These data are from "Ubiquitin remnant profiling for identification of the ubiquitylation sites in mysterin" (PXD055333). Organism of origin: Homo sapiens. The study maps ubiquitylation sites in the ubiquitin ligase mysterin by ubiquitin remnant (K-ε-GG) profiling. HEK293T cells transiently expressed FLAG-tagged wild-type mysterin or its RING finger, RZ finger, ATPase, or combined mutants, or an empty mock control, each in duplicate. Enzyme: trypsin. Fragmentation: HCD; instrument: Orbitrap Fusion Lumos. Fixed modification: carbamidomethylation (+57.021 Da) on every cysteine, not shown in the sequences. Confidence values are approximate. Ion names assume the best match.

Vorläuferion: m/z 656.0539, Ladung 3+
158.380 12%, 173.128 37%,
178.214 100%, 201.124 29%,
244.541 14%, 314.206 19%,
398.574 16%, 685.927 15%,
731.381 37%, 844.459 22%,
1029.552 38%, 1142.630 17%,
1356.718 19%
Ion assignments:
mz,ion
731.38,y6+
844.46,y7+ +L
1029.55,y9+ +NA
1142.63,y10+ +L
201.12,b2+ +SL
314.21,b3+ +L
173.13,a2+
Call: SLLALINVLNALADAK(gg)GR
Posterior probability: 90%
Modified residues: a diglycine remnant of ubiquitin on K16
Chemical formula: C86H152N26O26
Calculated monoisotopic mass: 1965.1371 Da
Bond coverage: 6 of 17
Precursor neutral mass: 1965.140 Da
Stretches of unproven order: S1-L2, A4-V8, N10-A11, A13-R18